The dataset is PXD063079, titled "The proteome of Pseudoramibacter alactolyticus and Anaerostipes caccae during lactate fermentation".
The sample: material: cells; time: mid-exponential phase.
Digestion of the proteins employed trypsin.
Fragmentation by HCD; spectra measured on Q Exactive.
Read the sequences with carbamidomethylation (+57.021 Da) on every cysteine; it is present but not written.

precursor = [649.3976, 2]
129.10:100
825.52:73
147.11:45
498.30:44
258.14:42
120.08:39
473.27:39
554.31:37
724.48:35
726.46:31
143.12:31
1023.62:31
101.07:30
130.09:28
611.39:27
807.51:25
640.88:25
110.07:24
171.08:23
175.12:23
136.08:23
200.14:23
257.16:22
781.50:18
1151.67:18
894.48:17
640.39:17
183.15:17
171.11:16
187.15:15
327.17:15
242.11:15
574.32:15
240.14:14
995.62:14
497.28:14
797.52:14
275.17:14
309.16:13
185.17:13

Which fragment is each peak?
y(1)-18 129.10
b(7) 825.52
y(1) 147.11
b(4) 498.30
y(2)-17 258.14
y(4) 473.27
b(6) 724.48
b(9) 1023.62
Q immonium 101.07
y(1)-17 130.09
b(5) 611.39
b(7)-18 807.51
prec-17^2 640.88
y(2)-18 257.16
b(10) 1151.67
prec-18^2 640.39
int PTQ 327.17
y(5) 574.32
a(9) 995.62
a(7) 797.52
y(2) 275.17
int PTQ-18 309.16

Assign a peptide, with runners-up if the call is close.
RLIDIITPTQK
Estimated probability: 0.99